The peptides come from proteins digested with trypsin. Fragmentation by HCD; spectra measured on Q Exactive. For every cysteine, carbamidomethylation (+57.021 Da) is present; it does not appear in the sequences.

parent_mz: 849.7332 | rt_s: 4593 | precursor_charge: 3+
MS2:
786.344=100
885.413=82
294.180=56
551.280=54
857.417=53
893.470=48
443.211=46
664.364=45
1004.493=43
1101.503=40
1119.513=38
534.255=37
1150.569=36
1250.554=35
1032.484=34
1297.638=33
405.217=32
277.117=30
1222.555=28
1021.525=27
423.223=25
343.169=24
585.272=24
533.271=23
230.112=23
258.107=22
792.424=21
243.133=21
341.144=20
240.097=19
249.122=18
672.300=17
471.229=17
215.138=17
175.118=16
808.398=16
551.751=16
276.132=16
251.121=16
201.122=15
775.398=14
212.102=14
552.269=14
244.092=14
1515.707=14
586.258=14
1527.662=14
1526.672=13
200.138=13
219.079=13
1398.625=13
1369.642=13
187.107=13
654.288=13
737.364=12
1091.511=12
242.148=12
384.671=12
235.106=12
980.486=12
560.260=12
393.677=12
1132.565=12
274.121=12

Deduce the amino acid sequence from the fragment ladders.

Precursor at m/z 849.7332 and 3+, hence neutral mass 2546.178 Da.

In the y series, reading runs from the C-terminus and begins at water plus a proton (19.018):
y2 294.180: +275.162 = possibly F + K (order not shown)
y3 423.223: +129.043 = E
y4 551.280: +128.057 = Q
y5 664.364: +113.084 = L/I
y6 792.424: +128.060 = Q
y7 893.470: +101.046 = T
y8 1021.525: +128.055 = Q
y9 1150.569: +129.044 = E
y10 1297.638: +147.069 = F
y12 1515.707: +218.069 = possibly A + M(+15.99), or M + S (order not shown)
Subtracting the last y ion from MH+: 1031.48 = a gap that this step does not resolve

b ions read from the N-terminal end; the starting point is a proton (1.007):
b ion 343.169: +342.162 = possibly R + W (order not shown)
b ion 471.229: +128.060 = possibly Q, or A + G (order not shown)
b ion 585.272: +114.043 = N
b ion 672.300: +87.028 = S
b ion 786.344: +114.044 = N
b ion 885.413: +99.069 = V
b ion 1032.484: +147.071 = F
b ion 1119.513: +87.029 = S
b ion 1250.554: +131.041 = M
b ion 1526.672: +276.118 = possibly E + F (order not shown)

These singly charged ions give only part of the sequence: (342.162 Da)(128.060 Da)NSNVFSMFEQTQLQE(275.162 Da). L = Leu or Ile.

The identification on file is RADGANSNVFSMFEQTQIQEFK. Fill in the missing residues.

The gap of 342.162 is RAD, calculated 342.165.
The gap of 128.060 is GA, calculated 128.059.
The gap of 275.162 is FK, calculated 275.163.
Its calculated mass is 2546.186 Da, and the precursor gives 2546.178.

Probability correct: 99%
Ion assignments: y2 +FK (294.180), y3 +E (423.223), y4 +Q (551.280), y5 +I (664.364), y6 +Q (792.424), y7 +T (893.470), y8 +Q (1021.525), y9 +E (1150.569), y10 +F (1297.638), y12 +SM (1515.707), b3 +RAD (343.169), b5 +GA (471.229), b6 +N (585.272), b7 +S (672.300), b8 +N (786.344), b8++ (393.677), b9 +V (885.413), b9++ (443.211), b10 +F (1032.484), b11 +S (1119.513), b11++ (560.260), b12 +M (1250.554), b14 +FE (1526.672), y4-H2O (533.271), y4-NH3 (534.255), y6-NH3 (775.398), y8-NH3 (1004.493), y9-H2O (1132.565), b7-H2O (654.288), b8-H2O++ (384.671), b11-H2O (1101.503), b11-NH3++ (551.751), a9 (857.417), a11 (1091.511), a12 (1222.555), internal QT-H2O (212.102), internal SM (219.079), internal QT (230.112), internal FS (235.106), internal EQ-H2O (240.097), internal QI (242.148), internal ADG (244.092), internal FE-CO (249.122), internal EQ (258.107), internal FE (277.117)